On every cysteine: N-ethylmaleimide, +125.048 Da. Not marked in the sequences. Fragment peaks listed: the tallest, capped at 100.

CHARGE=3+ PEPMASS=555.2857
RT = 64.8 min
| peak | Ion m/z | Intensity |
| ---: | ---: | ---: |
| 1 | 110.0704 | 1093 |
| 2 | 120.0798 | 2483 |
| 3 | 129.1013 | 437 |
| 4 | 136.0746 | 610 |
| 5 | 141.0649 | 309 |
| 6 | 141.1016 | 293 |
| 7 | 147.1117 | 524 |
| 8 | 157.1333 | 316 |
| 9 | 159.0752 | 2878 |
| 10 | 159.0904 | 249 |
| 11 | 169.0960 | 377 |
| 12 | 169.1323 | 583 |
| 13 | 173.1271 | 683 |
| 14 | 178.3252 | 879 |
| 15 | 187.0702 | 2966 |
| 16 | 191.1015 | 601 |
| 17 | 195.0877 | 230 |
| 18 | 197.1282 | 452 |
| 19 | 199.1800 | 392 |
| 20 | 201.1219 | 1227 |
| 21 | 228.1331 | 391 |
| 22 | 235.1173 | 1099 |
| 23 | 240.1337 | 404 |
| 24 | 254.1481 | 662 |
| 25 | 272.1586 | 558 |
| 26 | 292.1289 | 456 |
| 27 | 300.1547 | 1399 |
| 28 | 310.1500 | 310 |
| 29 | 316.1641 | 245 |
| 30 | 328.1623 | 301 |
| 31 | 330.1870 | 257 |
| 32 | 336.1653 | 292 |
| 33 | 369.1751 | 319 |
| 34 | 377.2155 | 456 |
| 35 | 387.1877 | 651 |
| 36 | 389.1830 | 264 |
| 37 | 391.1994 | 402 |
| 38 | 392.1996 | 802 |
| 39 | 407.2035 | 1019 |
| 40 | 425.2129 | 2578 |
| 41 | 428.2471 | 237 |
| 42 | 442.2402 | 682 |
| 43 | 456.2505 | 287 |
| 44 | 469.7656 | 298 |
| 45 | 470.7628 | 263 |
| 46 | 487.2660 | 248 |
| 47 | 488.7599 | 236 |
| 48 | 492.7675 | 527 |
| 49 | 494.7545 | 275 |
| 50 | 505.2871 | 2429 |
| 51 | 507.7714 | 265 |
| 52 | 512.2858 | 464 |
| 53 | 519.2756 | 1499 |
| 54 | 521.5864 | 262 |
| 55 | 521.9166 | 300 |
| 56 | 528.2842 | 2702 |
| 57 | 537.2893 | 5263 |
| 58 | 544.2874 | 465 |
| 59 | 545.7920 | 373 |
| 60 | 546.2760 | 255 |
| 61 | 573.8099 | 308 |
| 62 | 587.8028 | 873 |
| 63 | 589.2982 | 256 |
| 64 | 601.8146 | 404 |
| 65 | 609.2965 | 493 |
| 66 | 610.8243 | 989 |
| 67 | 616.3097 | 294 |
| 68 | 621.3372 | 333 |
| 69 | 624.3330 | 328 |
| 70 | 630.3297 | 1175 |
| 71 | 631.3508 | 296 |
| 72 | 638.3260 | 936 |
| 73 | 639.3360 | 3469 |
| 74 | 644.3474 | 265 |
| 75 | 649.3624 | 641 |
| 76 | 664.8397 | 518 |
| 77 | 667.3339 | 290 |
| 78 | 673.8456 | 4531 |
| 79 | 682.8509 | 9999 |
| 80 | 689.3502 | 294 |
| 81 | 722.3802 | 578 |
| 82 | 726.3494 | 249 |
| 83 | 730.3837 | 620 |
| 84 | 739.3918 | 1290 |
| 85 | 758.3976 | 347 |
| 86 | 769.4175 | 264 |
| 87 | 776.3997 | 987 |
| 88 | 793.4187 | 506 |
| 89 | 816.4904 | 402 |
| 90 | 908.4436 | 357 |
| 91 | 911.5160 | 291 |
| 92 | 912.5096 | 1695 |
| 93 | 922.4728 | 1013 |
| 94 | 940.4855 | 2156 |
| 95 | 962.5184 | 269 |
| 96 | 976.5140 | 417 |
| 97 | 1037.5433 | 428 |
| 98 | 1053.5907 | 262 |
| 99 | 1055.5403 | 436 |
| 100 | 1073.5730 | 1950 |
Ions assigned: H immonium (110.0704) | F immonium (120.0798) | a2 (159.0752) | int IS-CO (173.1271) | b2 (187.0702) | y2 (191.1015) | int IS (201.1219) | int PH (235.1173) | a3 (272.1586) | int SGF (292.1289) | b3 (300.1547) | y3-H2O (310.1500) | y3 (328.1623) | int PHT (336.1653) | b4-H2O (369.1751) | b4 (387.1877) | int SGFP (389.1830) | y4-H2O (407.2035) | y4 (425.2129) | y9++ (488.7599) | y10-H2O++ (528.2842) | y10++ (537.2893) | y11-H2O++ (601.8146) | y11++ (610.8243) | y6-H2O (621.3372) | y12-H2O++ (630.3297) | y6 (639.3360) | int PSLHTI (649.3624) | y13-H2O++ (673.8456) | y13++ (682.8509) | y14-H2O++ (730.3837) | y14++ (739.3918) | y7-H2O (758.3976) | y7 (776.3997) | y9 (976.5140) | y10 (1073.5730)
Sequences that fit:
1) DAISGFPSLHTIPHTA - 0.99
Mods: none; Theoretical neutral mass: 1662.8366 Da; Cleavages seen: 11 of 15; Termini: one end was not made by the enzyme; Residues the ladder does not order: D1-A2, S8-L9, T11-I12, T15-A16

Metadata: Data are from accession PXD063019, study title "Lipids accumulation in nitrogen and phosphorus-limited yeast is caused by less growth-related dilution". Species listed for the study: Yarrowia lipolytica and Rhodotorula toruloides. Recorded for this sample: strain: IFO0880; material: cells; method: label-free data-dependent acquisition, Orbitrap Fusion Lumos. Proteins were digested with trypsin. Fragmentation used: HCD.